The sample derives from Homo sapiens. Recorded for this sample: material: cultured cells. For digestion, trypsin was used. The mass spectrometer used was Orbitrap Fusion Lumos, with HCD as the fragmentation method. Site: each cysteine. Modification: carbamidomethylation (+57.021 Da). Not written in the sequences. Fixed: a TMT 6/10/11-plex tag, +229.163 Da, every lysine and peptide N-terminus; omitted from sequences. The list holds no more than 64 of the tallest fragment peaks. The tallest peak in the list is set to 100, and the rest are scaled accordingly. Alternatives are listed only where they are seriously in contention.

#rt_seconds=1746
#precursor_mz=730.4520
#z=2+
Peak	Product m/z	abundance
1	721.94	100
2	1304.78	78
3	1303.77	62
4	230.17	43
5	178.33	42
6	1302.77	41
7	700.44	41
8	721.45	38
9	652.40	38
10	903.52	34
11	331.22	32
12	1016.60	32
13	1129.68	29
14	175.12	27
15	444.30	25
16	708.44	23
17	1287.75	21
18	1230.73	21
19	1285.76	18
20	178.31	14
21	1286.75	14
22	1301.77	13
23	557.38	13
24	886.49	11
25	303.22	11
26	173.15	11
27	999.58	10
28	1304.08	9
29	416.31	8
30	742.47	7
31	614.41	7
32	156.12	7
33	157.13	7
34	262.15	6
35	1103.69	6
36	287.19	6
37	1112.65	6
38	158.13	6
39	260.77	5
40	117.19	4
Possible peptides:
#1 TIIGQKGER (confidence 99%)
PTMs: only the fixed ones; Monoisotopic mass: 1458.8924 Da; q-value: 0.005; Protein: Vigilin (HDLBP, Q00341); Species: Homo sapiens; Residues the ladder does not order: K6-E8
Fragment ions:
721.94,parent-NH3++
230.17,whole tag
700.44,y4-H2O
721.45,parent-H2O++
903.52,y6
331.22,b1
1016.60,y7
1129.68,y8
175.12,y1
444.30,b2
557.38,b3
886.49,y6-NH3
303.22,a1
999.58,y7-NH3
416.31,a2
742.47,b5
614.41,b4
1112.65,y8-NH3